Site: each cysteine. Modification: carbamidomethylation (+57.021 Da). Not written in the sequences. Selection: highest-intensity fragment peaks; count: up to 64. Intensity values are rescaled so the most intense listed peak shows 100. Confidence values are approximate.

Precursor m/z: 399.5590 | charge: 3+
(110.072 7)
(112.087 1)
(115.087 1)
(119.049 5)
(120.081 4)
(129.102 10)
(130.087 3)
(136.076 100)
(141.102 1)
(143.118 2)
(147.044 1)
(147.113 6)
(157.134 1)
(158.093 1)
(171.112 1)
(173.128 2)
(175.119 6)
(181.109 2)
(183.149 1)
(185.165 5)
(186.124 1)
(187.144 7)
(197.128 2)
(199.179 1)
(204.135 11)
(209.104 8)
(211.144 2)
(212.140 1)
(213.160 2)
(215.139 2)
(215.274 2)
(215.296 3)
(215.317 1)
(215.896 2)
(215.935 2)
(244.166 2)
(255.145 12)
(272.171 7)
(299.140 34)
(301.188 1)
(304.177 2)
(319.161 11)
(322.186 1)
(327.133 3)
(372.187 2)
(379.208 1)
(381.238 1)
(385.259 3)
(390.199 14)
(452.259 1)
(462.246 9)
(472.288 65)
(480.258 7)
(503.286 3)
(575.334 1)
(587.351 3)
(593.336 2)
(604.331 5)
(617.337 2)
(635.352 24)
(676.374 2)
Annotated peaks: 147.113 = y1 | 204.135 = y2 | 319.161 = y3 | 390.199 = y4 | 503.286 = y5 | 604.331 = y6 | 209.104 = b2 | 322.186 = b3 | 379.208 = b4 | 480.258 = b5 | 593.336 = b6 | 129.102 = y1-H2O | 130.087 = y1-NH3 | 186.124 = y2-H2O | 372.187 = y4-H2O | 304.177 = b3-H2O | 462.246 = b5-H2O | 575.334 = b6-H2O | 676.374 = b7-H2O | 181.109 = a2 | 452.259 = a5 | 110.072 = imm H
Candidates, best first:
  HALGTITIAN(deam)GK - 0.99
Elemental formula: C52H89N15O17; Monoisotopic mass: 1195.6561 Da; Mass error: -0.8 ppm; Matched intensity: 26%; Neutral mass: 1195.655 Da; Order not fixed by the main ion series: H1-A2

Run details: The sample was obtained from Brachypodium distachyon. Recorded for this sample: material: leaf; health: healthy; extract: co-immunoprecipitation eluate, in-gel trypsin digest. Proteolysis was carried out with trypsin. The mass spectrometer was Q Exactive HF. Fragment peaks have been charge-reduced to 1+ wherever their charge could be determined.